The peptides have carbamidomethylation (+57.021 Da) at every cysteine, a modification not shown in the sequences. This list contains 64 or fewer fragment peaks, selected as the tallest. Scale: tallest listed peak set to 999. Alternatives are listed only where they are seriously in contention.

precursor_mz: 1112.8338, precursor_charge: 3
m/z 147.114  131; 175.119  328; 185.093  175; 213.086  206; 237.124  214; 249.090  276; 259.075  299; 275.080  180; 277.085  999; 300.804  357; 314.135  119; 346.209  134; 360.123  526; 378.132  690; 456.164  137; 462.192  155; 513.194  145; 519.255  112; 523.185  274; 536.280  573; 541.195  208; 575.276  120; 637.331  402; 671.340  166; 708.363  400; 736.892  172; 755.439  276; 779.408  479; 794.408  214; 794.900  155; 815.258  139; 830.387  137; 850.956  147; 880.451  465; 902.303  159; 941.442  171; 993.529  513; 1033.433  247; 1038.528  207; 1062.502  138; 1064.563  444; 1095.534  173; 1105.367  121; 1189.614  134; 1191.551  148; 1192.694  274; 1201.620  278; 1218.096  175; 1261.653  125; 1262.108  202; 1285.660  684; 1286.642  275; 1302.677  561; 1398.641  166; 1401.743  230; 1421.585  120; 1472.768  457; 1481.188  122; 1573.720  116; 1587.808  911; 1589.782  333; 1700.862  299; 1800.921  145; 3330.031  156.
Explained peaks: {"175.119": "y1 +R", "536.280": "y4 +PYT", "637.331": "y5 +T", "708.363": "y6 +A", "779.408": "y7 +A", "880.451": "y8 +T", "993.529": "y9 +L", "1064.563": "y10 +A", "1201.620": "y11 +H", "1302.677": "y12 +T", "1401.743": "y13 +V", "1472.768": "y14 +A", "736.892": "y14++", "1587.808": "y15 +N(deam)", "794.408": "y15++", "850.956": "y16++ +I", "1095.534": "y21++", "1189.614": "y23++ +ST", "1218.096": "y24++ +G", "1398.641": "y27++ +CNS", "277.085": "b2 +M(ox)E", "378.132": "b3 +T", "541.195": "b4 +Y", "815.258": "b6 +CN", "902.303": "b7 +S", "519.255": "y4-NH3", "1285.660": "y12-NH3", "213.086": "b2-CH4SO", "259.075": "b2-H2O", "314.135": "b3-CH4SO", "360.123": "b3-H2O", "523.185": "b4-H2O", "249.090": "a2", "275.080": "CN internal"}
Peptide matches:
#1 M(ox)ETYCNSGSTDTSSVIN(deam)AVTHALTAATPYTR - almost certain
PTMs: oxidation on M1 and deamidation on N17; Mass error: -3.8 ppm; Explained intensity: 69%; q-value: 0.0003; Organism: Rattus norvegicus; Precursor neutral mass: 3335.480 Da; Order taken from the database: M1-E2, C5-N6, S9-T10, D11-V15, P28-T30

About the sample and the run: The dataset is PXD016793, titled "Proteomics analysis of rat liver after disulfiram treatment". Derived from Rattus norvegicus. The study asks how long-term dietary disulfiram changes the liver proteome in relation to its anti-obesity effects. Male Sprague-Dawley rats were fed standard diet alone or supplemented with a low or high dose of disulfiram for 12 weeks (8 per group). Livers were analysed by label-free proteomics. Sample conditions: strain: Sprague-Dawley; material: liver; treatment: none (standard diet alone); dose: 0 mg/kg body weight; medium: standard diet; time: 12 weeks. For digestion, trypsin was used. Data were collected with HCD fragmentation on Q Exactive.